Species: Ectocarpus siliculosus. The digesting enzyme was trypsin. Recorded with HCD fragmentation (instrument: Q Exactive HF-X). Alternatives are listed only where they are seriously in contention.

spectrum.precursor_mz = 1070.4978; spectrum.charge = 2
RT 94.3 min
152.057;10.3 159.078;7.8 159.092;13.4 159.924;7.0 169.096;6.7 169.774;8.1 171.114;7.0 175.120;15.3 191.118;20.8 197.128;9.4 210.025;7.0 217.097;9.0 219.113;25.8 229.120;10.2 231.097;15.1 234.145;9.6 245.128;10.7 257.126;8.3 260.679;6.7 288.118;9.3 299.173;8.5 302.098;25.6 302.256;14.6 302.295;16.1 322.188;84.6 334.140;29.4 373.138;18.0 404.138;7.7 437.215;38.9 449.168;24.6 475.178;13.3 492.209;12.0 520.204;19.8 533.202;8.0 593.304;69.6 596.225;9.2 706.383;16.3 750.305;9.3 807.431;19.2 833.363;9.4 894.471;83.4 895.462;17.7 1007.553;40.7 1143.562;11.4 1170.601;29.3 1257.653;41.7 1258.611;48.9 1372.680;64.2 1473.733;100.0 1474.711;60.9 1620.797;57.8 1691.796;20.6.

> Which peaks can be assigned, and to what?
mz,ion
171.114,int. IG
175.120,y1
191.118,a2
219.113,b2
302.098,int. ADD
322.188,y2
334.140,b3
373.138,int. ADDA
437.215,y3
449.168,b4
492.209,a5
520.204,b5
593.304,y5
706.383,y6
750.305,b7-H2O
807.431,y7
894.471,y8
1007.553,y9
1170.601,y10
1257.653,y11
1372.680,y12
1473.733,y13
1620.797,y14

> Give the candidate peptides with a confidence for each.
FADDAFTDSYISTIGVDFR
Confidence: 99%

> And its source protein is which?
Rab1A, RAB family GTPase (Rab1A, D7G118), residues 29 to 47.

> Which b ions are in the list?
b2, b3, b4 and b5.

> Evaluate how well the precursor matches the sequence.
The m/z calculates to 1070.4971, so the error is +0.6 ppm.

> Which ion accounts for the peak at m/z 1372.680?
The identity of the m/z 1372.680 peak is y12: the last 12 residues (DSYISTIGVDFR), charge 1+.